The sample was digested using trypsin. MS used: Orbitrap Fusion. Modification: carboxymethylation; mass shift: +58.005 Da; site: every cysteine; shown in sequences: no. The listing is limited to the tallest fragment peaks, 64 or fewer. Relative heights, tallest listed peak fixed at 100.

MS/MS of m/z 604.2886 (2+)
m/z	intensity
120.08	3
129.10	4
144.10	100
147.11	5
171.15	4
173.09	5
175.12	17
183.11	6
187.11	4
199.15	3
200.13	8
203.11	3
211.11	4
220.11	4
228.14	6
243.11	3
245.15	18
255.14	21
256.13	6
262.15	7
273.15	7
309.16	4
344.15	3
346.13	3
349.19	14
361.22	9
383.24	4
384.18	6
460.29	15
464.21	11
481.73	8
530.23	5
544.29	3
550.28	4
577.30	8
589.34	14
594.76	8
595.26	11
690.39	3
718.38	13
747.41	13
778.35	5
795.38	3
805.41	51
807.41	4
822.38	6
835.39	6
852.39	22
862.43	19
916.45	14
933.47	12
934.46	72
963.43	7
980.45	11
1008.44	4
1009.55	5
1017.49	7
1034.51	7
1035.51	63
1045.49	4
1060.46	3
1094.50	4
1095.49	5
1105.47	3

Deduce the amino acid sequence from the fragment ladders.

Given a precursor m/z of 604.2886 and a charge of 2+, the neutral mass equals 1206.563 Da.

y series, C-terminal residue first, counted from water plus a proton (19.018):
y1 175.12: +156.10 = R
y2 262.15: +87.03 = S
y3 349.19: +87.04 = S
y4 464.21: +115.02 = D
y5 577.30: +113.09 = L/I
y ion 795.38: +218.08 = a gap that could be A + M(+15.99), or M + S
y ion 852.39: +57.01 = G
y ion 980.45: +128.06 = Q
y ion 1094.50: +114.05 = N
What is left from the last y ion to MH+: 113.07 = L/I

What the steps support is LNQG[gap 218.08]LDSSR; they leave the rest open. Any L could be I.

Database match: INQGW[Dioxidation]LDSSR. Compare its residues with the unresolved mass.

218.08: W[Dioxidation], 218.069 by calculation
Whole peptide: calculated 1206.563 Da, measured 1206.563.

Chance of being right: 90%
Ion assignments: 175.12 y1; 211.11 b2-NH3; 228.14 b2; 262.15 y2; 349.19 y3; 464.21 y4; 481.73 y8-H2O++; 577.30 y5; 778.35 y6-NH3; 795.38 y6; 852.39 y7; 963.43 y8-NH3; 980.45 y8; 1094.50 y9